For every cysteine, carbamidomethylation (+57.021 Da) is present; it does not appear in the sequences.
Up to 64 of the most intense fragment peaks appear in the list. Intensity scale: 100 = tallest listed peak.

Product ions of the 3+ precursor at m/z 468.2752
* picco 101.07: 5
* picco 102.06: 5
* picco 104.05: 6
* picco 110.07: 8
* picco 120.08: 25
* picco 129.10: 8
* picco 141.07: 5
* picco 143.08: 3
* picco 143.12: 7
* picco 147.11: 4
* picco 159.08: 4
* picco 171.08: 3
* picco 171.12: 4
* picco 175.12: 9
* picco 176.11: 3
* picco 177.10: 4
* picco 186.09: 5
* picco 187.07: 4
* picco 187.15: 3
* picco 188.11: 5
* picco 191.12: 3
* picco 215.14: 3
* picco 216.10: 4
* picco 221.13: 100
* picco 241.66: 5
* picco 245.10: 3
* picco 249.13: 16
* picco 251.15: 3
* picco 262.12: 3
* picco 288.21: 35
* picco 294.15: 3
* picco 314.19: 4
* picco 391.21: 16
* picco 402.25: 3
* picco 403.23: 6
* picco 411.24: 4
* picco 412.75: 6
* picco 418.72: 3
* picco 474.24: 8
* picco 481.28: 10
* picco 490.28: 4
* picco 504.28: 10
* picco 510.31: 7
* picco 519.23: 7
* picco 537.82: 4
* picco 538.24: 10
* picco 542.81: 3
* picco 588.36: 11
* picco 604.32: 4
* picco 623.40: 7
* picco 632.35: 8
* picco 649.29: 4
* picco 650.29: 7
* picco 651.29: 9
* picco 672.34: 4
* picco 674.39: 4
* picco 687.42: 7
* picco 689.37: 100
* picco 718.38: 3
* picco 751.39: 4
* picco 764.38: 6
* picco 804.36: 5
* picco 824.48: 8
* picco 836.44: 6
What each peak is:
m/z 588.36: y5
m/z 481.28: y8(2+)
m/z 175.12: y1
m/z 110.07: immonium H
m/z 824.48: y7
m/z 687.42: y6
m/z 412.75: y7(2+)
m/z 188.11: a2
m/z 537.82: y9(2+)
m/z 216.10: b2
m/z 402.25: y3
Call: NTLIHHVSVINR (prob. 90%)
Intensity explained: 12% | Bonds covered: 8 of 11 | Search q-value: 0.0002 | Source protein: VOC family protein (RAK27_09740, A0AAW9JZM9) | Position in protein: 3-14 | Organism: Carnobacterium maltaromaticum | Order not fixed by the main ion series: N1-T2, S8-V9, I10-N11
Probable co-eluting peptide: TFGQTDIR/2 at m/z 469.25, with b2 249.13, y2 288.21, y3 403.23, y4 504.28, y5 632.35, b6 650.29, y6 689.37, y7 836.44

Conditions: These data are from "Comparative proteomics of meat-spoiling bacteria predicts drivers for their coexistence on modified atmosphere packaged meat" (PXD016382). enzyme=trypsin. Run on Q Exactive HF-X, fragmented with HCD.